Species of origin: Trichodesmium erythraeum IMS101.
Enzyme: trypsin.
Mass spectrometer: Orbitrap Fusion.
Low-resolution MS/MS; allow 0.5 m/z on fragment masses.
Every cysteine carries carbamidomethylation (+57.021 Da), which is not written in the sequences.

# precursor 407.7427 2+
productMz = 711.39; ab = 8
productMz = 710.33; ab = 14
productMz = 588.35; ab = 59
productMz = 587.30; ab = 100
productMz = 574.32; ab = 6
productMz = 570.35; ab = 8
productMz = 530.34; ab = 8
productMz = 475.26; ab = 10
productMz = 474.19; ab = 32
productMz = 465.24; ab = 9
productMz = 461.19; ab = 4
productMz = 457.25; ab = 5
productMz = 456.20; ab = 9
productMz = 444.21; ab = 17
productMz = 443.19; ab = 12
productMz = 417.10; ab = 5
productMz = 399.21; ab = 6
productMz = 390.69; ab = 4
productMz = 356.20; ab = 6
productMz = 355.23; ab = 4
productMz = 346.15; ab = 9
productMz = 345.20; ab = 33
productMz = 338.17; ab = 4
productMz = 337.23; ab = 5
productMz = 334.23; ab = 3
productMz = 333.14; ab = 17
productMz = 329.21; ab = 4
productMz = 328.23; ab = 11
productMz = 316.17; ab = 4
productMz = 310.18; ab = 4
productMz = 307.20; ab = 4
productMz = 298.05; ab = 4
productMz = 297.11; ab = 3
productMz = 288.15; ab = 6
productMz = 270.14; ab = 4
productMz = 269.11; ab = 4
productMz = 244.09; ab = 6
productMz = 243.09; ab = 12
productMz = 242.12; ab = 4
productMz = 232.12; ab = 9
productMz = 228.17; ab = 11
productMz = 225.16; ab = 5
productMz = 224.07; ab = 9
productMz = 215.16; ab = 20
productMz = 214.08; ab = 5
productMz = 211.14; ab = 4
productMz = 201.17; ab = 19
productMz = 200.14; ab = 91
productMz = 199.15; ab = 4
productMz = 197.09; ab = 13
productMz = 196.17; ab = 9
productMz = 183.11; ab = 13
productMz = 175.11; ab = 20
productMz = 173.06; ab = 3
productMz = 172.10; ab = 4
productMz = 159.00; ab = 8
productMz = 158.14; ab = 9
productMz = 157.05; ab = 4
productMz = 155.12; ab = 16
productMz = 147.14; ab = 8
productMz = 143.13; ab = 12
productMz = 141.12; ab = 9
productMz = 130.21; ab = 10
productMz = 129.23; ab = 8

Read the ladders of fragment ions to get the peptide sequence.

The uncharged mass of the precursor at m/z 407.7427 (2+) is 813.471 Da.

Start at 19.018 (water plus a proton) and follow the y series from the C-terminus:
y1 175.11: +156.09 = R
y2 232.12: +57.01 = G
y3 345.20: +113.08 = L/I
y4 474.19: +128.99 = E
y5 587.30: +113.11 = L/I
Delta (MH+ - last y): 227.18 = possibly A + R, or K/Q + V, or L/I + N

So far the sequence reads <gap 227.18>LELGR, with masses in place of the unread parts. Read L as L or I.

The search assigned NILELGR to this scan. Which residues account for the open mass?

- NI: calculated 227.127, observed 227.18
Total: 813.471 Da calculated, 813.471 Da from the precursor.

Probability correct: 99%
Interpreted peaks:
- 587.30: y5+
- 200.14: a2+
- 345.20: y3+
- 474.19: y4+
- 175.11: y1+
- 328.23: y3-NH3+
- 228.17: b2+
- 475.26: y4+ isotope
- 456.20: y4-H2O+
- 232.12: y2+
- 570.35: y5-NH3+
- 214.08: y2-H2O+
- 157.05: y1-H2O+
- 211.14: b2-NH3+